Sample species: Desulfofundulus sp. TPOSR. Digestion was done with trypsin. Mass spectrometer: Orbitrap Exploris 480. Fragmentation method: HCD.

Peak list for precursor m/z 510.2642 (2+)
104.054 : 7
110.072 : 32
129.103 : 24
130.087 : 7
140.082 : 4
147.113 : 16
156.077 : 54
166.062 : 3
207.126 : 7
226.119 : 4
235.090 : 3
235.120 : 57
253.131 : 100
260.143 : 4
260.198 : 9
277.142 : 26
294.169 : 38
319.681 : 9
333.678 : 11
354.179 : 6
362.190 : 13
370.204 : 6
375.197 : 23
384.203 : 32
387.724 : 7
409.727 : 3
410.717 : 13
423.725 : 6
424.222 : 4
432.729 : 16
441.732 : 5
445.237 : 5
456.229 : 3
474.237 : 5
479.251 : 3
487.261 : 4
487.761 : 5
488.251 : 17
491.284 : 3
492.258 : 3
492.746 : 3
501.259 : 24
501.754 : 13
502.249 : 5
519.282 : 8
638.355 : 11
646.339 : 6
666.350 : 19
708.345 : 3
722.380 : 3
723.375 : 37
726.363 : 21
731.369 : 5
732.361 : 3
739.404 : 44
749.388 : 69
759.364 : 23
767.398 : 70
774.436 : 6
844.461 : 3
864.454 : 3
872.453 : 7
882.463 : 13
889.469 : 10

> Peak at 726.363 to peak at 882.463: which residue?
The gap is 156.100, which matches arginine (R), residue mass 156.101.

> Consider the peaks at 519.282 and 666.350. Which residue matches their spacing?
Observed 147.068, residue mass 147.068, matched to phenylalanine (F).

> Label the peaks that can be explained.
156.077 = y1 +H, 253.131 = y2 +P, 354.179 = y3 +T, 726.363 = y6 +PQF, 882.463 = y7 +R, 441.732 = y7^2+, 294.169 = b2 +HR, 519.282 = b4 +PQ, 260.143 = b4^2+, 666.350 = b5 +F, 333.678 = b5^2+, 767.398 = b6 +T, 384.203 = b6^2+, 864.454 = b7 +P, 432.729 = b7^2+, 235.120 = y2-H2O, 708.345 = y6-H2O, 277.142 = b2-NH3, 502.249 = b4-NH3, 749.388 = b6-H2O, 375.197 = b6-H2O^2+, 423.725 = b7-H2O^2+, 491.284 = a4, 638.355 = a5, 739.404 = a6, 501.259 = precursor-H2O^2+, 501.754 = precursor-NH3^2+, 226.119 = PQ internal, 474.237 = PQFT internal, 110.072 = immonium H

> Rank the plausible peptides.
HRPQFTPH
Match confidence: very high

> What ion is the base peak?
Peak at m/z 253.131, assigned y2: the last 2 residues (PH), charge 1+.

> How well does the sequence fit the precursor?
The m/z calculates to 510.2621, so the error is +4.1 ppm.

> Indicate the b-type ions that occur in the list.
b2, b4, b5, b6 and b7.

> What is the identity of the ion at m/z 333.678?
Ion b5^2+ is the peak at m/z 333.678: the first 5 residues (HRPQF), charge 2+.